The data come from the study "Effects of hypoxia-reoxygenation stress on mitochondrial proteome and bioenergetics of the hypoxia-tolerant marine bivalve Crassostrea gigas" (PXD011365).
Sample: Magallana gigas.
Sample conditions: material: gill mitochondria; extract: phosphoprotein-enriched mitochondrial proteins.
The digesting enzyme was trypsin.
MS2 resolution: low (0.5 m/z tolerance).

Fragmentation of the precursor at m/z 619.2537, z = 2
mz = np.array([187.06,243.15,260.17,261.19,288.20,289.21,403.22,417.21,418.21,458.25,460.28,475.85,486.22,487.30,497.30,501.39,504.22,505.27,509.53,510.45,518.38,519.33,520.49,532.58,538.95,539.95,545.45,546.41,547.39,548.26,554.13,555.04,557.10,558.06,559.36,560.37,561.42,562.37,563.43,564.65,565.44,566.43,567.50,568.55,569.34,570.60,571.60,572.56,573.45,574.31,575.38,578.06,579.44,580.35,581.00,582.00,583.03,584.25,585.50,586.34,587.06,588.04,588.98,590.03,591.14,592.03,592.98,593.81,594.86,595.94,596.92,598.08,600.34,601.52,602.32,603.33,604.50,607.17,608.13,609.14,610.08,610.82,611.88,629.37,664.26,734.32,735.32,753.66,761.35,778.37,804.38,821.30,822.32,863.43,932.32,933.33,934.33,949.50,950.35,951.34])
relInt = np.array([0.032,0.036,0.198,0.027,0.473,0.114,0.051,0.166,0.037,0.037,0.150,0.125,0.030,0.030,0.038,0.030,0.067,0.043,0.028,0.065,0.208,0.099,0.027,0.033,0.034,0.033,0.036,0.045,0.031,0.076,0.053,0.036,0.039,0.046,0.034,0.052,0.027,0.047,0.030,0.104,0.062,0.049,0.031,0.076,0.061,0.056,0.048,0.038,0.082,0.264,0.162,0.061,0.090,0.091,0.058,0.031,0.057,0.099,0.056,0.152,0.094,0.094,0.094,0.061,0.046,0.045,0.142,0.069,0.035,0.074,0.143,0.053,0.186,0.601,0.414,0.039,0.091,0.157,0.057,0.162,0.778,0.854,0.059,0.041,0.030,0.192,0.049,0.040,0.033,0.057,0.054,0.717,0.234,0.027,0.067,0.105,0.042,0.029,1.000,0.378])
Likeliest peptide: TWESC(cam)NGNNR
Est. probability: 99%
Mods: carbamidomethylation on C5 | Molecular formula: C48H72N18O19S | Monoisotopic mass: 1236.4942 Da | Error: -1.1 ppm | Matched intensity: 44% | Bond coverage: 7 of 9 | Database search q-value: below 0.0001 | Order taken from the database: T1-W2, N9-R10
Fragment matches: 260.17 a2, 288.20 b2, 289.21 y2, 403.22 y3, 417.21 b3, 418.21 b3 isotope, 460.28 y4, 475.85 y8²⁺, 486.22 b4-H2O, 504.22 b4, 574.31 y5, 610.08 prec-H2O²⁺, 664.26 b5, 734.32 y6, 735.32 y6 isotope, 761.35 b6-NH3, 778.37 b6, 804.38 y7-NH3, 821.30 y7, 822.32 y7 isotope, 950.35 y8, 951.34 y8 isotope